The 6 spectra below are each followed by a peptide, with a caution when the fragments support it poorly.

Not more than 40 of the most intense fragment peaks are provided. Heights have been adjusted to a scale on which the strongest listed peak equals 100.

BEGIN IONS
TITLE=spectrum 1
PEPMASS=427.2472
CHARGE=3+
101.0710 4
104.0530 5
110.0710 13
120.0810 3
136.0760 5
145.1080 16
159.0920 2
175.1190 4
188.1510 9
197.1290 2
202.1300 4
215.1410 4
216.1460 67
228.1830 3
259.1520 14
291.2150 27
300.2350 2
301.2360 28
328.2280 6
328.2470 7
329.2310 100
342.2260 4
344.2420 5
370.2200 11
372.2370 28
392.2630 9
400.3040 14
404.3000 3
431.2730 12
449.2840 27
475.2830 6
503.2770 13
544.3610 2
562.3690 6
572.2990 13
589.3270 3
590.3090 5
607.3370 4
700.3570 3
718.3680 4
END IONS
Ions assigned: imm. Q at 101.0710, imm. M at 104.0530, cleaved tag at 145.1080, b1 at 259.1520, y1 at 291.2150, a2 at 344.2420, b2 at 372.2370, y2 at 392.2630, y3-H2O at 431.2730, y3 at 449.2840, a3 at 475.2830, b3 at 503.2770, y4-H2O at 544.3610, y4 at 562.3690, b4-H2O at 572.2990, b4 at 590.3090, b5-H2O at 700.3570, b5 at 718.3680
Candidates:
* [iTRAQ4plex]-NLMSQLGTK[iTRAQ4plex] | 99%
Formula: C49[13C]6H98N14[15N]2O16S | Calculated monoisotopic mass: 1278.7209 Da | Precursor mass error: -0.9 ppm | Share of listed intensity explained: 40% | Cleavages seen: 8 of 8

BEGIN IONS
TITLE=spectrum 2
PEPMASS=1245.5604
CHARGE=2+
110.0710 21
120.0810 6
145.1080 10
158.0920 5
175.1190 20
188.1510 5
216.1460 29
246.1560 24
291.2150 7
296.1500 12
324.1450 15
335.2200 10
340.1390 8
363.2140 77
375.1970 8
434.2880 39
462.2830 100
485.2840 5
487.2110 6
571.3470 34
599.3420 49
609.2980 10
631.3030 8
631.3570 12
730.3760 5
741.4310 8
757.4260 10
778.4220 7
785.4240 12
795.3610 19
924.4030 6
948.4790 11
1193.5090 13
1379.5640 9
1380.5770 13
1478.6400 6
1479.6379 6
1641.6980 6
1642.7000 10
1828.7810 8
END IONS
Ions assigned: imm. H at 110.0710, imm. F at 120.0810, cleaved tag at 145.1080, y1-NH3 at 158.0920, y1 at 175.1190, a1 at 188.1510, b1 at 216.1460, y2 at 246.1560, internal HW-CO at 296.1500, internal HW at 324.1450, a2 at 335.2200, b2 at 363.2140, y3 at 375.1970, a3 at 434.2880, b3 at 462.2830, internal HWY at 487.2110, a4 at 571.3470, b4 at 599.3420, y5 at 609.2980, a5 at 757.4260, b5 at 785.4240, y7 at 795.3610, y8 at 924.4030, b6 at 948.4790, y11-CH4SO at 1193.5090, y13-CH4SO at 1379.5640, y13-CH4SO isotope at 1380.5770, y14-CH4SO at 1478.6400, y14-CH4SO isotope at 1479.6379, y15-CH4SO at 1641.6980, y15-CH4SO isotope at 1642.7000
Candidates:
* [iTRAQ4plex]-AFVHWYVGEGM[Oxidation]EEGEFSEAR | 99%
Formula: C109[13C]3H156N27[15N]O35S | Calculated monoisotopic mass: 2489.1080 Da | Precursor mass error: -0.7 ppm | Share of listed intensity explained: 90% | Cleavages seen: 12 of 19

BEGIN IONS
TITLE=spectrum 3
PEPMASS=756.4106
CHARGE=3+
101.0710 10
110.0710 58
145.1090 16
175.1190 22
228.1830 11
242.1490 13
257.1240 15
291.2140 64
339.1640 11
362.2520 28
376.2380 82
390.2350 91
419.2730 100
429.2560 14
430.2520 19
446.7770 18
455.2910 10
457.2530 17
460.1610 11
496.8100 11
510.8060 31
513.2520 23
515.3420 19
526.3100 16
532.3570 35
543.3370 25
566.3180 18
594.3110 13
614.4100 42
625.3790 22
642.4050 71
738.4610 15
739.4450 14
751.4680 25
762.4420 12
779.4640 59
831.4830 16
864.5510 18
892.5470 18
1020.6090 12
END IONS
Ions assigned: imm. Q at 101.0710, imm. H at 110.0710, cleaved tag at 145.1090, internal IQ at 242.1490, internal QAG at 257.1240, y1 at 291.2140, y2 at 362.2520, b5++ at 390.2350, y3 at 419.2730, b2 at 430.2520, b6++ at 446.7770, internal QC[Carbamidomethyl]GN at 460.1610, b7++ at 510.8060, a3 at 515.3420, b3-NH3 at 526.3100, y4 at 532.3570, b3 at 543.3370, b9-NH3++ at 566.3180, a4 at 614.4100, b4-NH3 at 625.3790, b4 at 642.4050, a5 at 751.4680, b5-NH3 at 762.4420, b5 at 779.4640, y7 at 831.4830, a6 at 864.5510, b6 at 892.5470, b7 at 1020.6090
Candidates:
* [iTRAQ4plex]-REIVHIQAGQC[Carbamidomethyl]GNQIGAK[iTRAQ4plex] | 50%
* [iTRAQ4plex]-REIVHLQAGQC[Carbamidomethyl]GNQIGAK[iTRAQ4plex] | 50%

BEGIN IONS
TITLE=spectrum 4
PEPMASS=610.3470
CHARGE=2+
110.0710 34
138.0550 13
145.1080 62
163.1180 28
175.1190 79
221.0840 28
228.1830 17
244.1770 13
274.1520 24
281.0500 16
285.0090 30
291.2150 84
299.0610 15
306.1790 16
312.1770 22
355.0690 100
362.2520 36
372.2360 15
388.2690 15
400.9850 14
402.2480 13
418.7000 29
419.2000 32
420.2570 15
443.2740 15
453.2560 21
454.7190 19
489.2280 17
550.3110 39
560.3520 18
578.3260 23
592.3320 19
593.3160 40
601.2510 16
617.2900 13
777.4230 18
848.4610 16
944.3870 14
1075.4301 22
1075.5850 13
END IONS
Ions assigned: cleaved tag at 145.1080, b1 at 244.1770, y1 at 291.2150, y2 at 362.2520, b2 at 372.2360, b3 at 443.2740, y4 at 578.3260, y6 at 777.4230, y7 at 848.4610
Candidates:
* [iTRAQ4plex]-VQAAQSEAK[iTRAQ4plex] | 99%
Formula: C46[13C]6H90N14[15N]2O17 | Calculated monoisotopic mass: 1218.6812 Da | Precursor mass error: -1.4 ppm | Share of listed intensity explained: 26% | Cleavages seen: 6 of 8

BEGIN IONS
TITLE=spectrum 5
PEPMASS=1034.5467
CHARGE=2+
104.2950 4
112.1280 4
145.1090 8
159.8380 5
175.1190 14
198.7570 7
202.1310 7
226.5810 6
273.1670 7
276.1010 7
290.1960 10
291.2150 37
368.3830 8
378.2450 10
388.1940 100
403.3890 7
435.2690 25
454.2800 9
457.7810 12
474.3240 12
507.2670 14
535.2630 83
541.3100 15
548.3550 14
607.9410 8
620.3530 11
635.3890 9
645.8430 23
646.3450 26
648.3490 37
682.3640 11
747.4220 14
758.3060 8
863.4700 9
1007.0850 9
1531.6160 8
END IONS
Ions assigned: cleaved tag at 145.1090, b1 at 202.1310, b2 at 273.1670, y1 at 291.2150, y2 at 378.2450, b3 at 388.1940, y3 at 435.2690, a4 at 507.2670, b4 at 535.2630, y4 at 548.3550, a5 at 620.3530, y5 at 635.3890, b5 at 648.3490, b6 at 747.4220, y8 at 863.4700
Candidates:
* [iTRAQ4plex]-GADFLVTEVENGGSLGSK[iTRAQ4plex] | 99%
Formula: C84[13C]6H146N22[15N]2O31 | Calculated monoisotopic mass: 2067.0728 Da | Precursor mass error: +2.9 ppm | Share of listed intensity explained: 64% | Cleavages seen: 12 of 17

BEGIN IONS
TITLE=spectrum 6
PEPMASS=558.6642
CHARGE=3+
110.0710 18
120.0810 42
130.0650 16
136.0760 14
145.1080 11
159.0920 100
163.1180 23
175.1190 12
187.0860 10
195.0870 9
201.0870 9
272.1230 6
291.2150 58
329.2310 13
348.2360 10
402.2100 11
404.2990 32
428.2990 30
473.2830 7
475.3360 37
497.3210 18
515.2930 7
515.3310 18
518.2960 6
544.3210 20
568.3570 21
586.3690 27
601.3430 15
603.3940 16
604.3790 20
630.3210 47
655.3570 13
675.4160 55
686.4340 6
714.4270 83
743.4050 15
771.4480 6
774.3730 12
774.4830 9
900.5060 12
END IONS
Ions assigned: cleaved tag at 145.1080, imm. W at 159.0920, internal AE at 201.0870, internal AEA at 272.1230, y1 at 291.2150, b2 at 329.2310, y2 at 404.2990, b3 at 428.2990, y3 at 475.3360, b4-H2O at 497.3210, b4 at 515.3310, b5-H2O at 568.3570, b5 at 586.3690, y4 at 604.3790, y5 at 675.4160, a6 at 686.4340, b6 at 714.4270, y6 at 774.4830, b7 at 900.5060
Candidates:
* [iTRAQ4plex]-ALVSAQWVAEALK[iTRAQ4plex] | 99%
Formula: C72[13C]6H128N18[15N]2O20 | Calculated monoisotopic mass: 1672.9756 Da | Precursor mass error: -2.9 ppm | Share of listed intensity explained: 63% | Cleavages seen: 11 of 12

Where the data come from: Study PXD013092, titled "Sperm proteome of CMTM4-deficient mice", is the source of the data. Sample species: Mus musculus. The sample: material: sperm; itraq mix: Cmtm4 knockout and wild type. Proteins were digested with trypsin. The peptides were measured on Q Exactive.